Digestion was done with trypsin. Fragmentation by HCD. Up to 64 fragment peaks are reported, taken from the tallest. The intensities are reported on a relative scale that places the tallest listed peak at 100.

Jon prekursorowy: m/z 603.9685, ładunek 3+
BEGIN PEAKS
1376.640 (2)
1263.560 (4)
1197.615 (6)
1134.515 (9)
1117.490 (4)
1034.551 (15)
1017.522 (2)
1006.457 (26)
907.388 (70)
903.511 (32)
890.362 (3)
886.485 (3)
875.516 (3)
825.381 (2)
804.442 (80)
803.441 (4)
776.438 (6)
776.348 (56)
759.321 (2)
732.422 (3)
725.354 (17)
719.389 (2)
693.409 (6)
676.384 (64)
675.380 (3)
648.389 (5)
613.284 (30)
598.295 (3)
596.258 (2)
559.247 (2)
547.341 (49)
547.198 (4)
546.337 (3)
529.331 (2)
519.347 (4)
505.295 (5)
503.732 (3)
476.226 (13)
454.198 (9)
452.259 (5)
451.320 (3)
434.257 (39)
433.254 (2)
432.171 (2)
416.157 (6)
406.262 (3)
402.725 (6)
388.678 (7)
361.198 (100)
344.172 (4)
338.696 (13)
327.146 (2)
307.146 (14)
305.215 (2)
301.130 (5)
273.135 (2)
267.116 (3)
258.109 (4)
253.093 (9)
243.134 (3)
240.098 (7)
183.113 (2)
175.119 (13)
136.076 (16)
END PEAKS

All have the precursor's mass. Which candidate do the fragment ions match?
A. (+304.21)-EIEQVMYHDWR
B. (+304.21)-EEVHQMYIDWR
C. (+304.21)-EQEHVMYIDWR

Answer: A

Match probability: 99%
Peaks accounted for:
ion	m/z
y1	175.119
y2	361.198
y3	476.226
y4	613.284
y4++	307.146
y5	776.348
y5++	388.678
y6	907.388
y6++	454.198
y7	1006.457
y7++	503.732
y8	1134.515
y9	1263.560
y10	1376.640
b1	434.257
b2	547.341
b3	676.384
b4	804.442
b5	903.511
b6	1034.551
b7	1197.615
b9++	725.354
y2-NH3	344.172
y4-NH3	596.258
y5-NH3	759.321
y6-NH3	890.362
y8-NH3	1117.490
y8-NH3++	559.247
b2-H2O	529.331
b5-NH3	886.485
b6-NH3	1017.522
a1	406.262
a2	519.347
a3	648.389
a5	875.516
precursor-NH3+++	598.295
internal EQ-H2O	240.098
internal IE	243.134
internal HD	253.093
internal EQ	258.109
internal YH-CO	273.135
internal YH	301.130
internal YHD	416.157
internal MYH	432.171
internal MYHD	547.198
imm. Y	136.076
whole tag	305.215